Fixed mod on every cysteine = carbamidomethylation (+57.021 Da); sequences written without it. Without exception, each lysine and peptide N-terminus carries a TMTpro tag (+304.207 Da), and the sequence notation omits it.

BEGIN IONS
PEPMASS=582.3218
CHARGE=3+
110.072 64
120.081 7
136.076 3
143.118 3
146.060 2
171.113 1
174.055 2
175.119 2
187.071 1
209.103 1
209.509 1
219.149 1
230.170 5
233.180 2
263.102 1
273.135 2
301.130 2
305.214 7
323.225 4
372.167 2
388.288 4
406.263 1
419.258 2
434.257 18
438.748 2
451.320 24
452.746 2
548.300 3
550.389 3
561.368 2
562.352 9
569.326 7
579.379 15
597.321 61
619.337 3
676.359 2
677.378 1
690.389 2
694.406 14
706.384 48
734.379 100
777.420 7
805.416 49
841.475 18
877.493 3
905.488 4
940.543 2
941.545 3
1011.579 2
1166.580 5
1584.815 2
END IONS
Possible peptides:
- EYHAVFDQK (prob. 0.99)
Chemical formula: C68[13C]14H123N15[15N]4O22
Precursor mass error: -0.3 ppm
Backbone bonds with an ion: 8 of 8
From protein: Beta-glucuronidase (GUSB, A0A9F2WDU9)
Fragment matches: 110.07 (immonium H), 120.08 (immonium F), 136.08 (immonium Y), 143.12 (internal AV-CO), 171.11 (internal AV), 209.10 (internal HA), 263.10 (internal FD), 273.14 (internal YH-CO), 301.13 (internal YH), 305.21 (intact tag), 372.17 (internal YHA), 406.26 (a1), 434.26 (b1), 451.32 (y1), 452.75 (b5^2), 561.37 (y2-H2O), 562.35 (y2-NH3), 569.33 (a2), 579.38 (y2), 597.32 (b2), 677.38 (y3-NH3), 694.41 (y3), 706.38 (a3), 734.38 (b3), 777.42 (a4), 805.42 (b4), 841.48 (y4), 940.54 (y5), 1011.58 (y6), 1166.58 (b7)

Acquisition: organism=Python bivittatus. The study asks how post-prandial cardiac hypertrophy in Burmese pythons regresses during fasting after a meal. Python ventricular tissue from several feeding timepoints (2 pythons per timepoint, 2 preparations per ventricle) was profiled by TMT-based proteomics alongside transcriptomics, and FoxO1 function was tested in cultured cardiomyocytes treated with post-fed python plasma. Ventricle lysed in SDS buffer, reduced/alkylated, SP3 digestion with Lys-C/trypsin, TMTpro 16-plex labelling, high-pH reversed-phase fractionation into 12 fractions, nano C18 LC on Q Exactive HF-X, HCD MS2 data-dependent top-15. Experimental condition: material: heart ventricle tissue; mixed: pooled feeding timepoints (TMT multiplex). The proteins were cleaved with trypsin. Data acquired on Q Exactive HF-X. The peak lists were processed by MaxQuant, which moves fragments of known charge to their 1+ m/z.